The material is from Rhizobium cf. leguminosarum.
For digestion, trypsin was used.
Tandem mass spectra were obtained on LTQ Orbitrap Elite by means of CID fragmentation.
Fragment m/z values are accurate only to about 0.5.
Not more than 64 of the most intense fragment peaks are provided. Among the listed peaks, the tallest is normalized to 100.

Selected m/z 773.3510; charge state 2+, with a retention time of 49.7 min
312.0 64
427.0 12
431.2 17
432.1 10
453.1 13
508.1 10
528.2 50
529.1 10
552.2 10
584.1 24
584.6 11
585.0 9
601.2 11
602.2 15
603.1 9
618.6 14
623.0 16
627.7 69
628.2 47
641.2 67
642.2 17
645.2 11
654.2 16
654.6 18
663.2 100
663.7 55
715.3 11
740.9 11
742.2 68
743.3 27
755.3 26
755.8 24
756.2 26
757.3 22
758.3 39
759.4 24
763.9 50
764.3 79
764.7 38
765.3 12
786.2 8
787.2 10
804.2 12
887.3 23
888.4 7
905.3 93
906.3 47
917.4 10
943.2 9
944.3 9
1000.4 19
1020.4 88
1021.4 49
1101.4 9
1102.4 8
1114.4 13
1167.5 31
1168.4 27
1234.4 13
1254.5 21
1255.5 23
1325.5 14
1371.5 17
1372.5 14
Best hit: GYASFDYTLTDHR
How sure: confident
Competing matches: none
Mods: none
Elemental formula: C69H96N18O23
Mass error: -1.4 ppm
Backbone bonds with an ion: 10 of 12
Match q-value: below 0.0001
Marked peaks: 312.0 is y2; 427.0 is y3; 508.1 is b5-18; 528.2 is y4; 529.1 is y4 M+1; 584.1 is y9^2; 627.7 is y10^2; 641.2 is y5 or b6; 663.2 is y11^2; 742.2 is y6; 743.3 is y6 M+1; 764.3 is prec-18^2; 786.2 is b7-18; 804.2 is b7; 887.3 is b8-18; 905.3 is y7; 906.3 is y7 M+1; 1000.4 is b9-18; 1020.4 is y8; 1021.4 is y8 M+1; 1101.4 is b10-18; 1167.5 is y9; 1168.4 is y9 M+1; 1234.4 is b11; 1254.5 is y10; 1325.5 is y11; 1371.5 is b12; 1372.5 is b12 M+1